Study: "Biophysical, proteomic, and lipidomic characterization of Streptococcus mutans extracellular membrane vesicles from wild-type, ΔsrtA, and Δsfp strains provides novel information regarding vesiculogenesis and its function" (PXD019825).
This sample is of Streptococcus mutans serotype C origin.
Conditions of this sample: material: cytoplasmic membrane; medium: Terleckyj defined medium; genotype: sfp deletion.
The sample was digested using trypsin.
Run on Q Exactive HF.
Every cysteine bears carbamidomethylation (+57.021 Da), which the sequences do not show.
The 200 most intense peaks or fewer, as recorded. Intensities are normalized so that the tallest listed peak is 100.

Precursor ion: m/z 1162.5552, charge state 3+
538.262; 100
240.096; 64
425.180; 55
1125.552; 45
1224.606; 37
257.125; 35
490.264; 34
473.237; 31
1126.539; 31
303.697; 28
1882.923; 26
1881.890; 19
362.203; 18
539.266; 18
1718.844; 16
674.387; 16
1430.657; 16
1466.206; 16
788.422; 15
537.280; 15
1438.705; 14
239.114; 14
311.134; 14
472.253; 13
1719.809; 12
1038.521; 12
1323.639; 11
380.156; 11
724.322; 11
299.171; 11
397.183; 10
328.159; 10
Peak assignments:
- 239.114: b2-H2O
- 240.096: b2-NH3
- 257.125: b2
- 299.171: int ANL
- 311.134: b3-NH3
- 328.159: b3
- 362.203: y3
- 425.180: b4-NH3
- 472.253: y4-H2O
- 473.237: y4-NH3
- 490.264: y4
- 537.280: b5-H2O
- 538.262: b5-NH3
- 539.266: b5-NH3 M+1
- 674.387: y6
- 724.322: b7-NH3
- 788.422: y7
- 1038.521: y9
- 1125.552: y10
- 1224.606: y11
- 1323.639: y24++
- 1430.657: y26++
- 1438.705: y13
- 1466.206: y27++
- 1719.809: y16
- 1882.923: y17
Call: QQANLADVSGYVEEVYSGHN[+0.9840]VVSSYNAIQQSK
Conf.: 45%
Close rivals: QQANLADVSGYVEEVYSGHNVVSSYNAIQQSK as its M+1 isotope 10%; something else 45%
Either deamidation, or the instrument picked a heavier isotope.